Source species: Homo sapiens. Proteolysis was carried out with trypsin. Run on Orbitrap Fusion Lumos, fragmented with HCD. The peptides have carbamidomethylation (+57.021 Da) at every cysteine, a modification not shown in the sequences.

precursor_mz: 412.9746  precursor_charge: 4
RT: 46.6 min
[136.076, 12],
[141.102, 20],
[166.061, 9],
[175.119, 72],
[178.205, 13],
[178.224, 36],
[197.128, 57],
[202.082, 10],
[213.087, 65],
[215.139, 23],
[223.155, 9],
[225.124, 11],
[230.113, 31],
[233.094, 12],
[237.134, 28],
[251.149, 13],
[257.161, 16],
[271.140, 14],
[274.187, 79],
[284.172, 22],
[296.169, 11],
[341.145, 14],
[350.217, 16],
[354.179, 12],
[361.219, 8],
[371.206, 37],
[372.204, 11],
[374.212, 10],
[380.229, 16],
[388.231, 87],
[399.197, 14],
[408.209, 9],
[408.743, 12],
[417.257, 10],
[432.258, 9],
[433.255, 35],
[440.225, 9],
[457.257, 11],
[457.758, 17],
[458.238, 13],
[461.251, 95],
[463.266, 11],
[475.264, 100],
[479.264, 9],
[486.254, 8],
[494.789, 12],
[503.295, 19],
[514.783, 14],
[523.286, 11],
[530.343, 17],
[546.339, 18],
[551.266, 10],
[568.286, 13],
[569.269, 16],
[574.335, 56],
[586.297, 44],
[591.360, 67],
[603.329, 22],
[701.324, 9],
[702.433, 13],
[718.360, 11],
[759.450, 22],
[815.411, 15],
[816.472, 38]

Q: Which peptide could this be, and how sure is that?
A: ELVHIK[GG]PDQSNVR - 99%

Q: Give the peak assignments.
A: 175.12 y1+ +R, 274.19 y2+ +V, 388.23 y3+ +N, 475.26 y4+ +S, 603.33 y5+ +Q, 718.36 y6+ +D, 815.41 y7+ +P, 408.21 y7++, 479.26 b4+, 257.16 y2-NH3+, 371.21 y3-NH3+, 457.26 y4-H2O+, 458.24 y4-NH3+, 586.30 y5-NH3+, 701.32 y6-NH3+, 399.20 y7-H2O++, 225.12 b2-H2O+, 461.25 b4-H2O+, 574.34 b5-H2O+, 816.47 b6-H2O+, 408.74 b6-H2O++, 457.76 b7-NH3++, 514.78 b8-H2O++, 215.14 a2+, 202.08 internal SN, 213.09 internal PD, 237.13 internal VH, 341.15 internal PDQ

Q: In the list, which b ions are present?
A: b4.

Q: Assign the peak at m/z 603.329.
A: m/z: 603.329 | Ion: y5+ | Description: the last 5 residues (QSNVR), charge 1+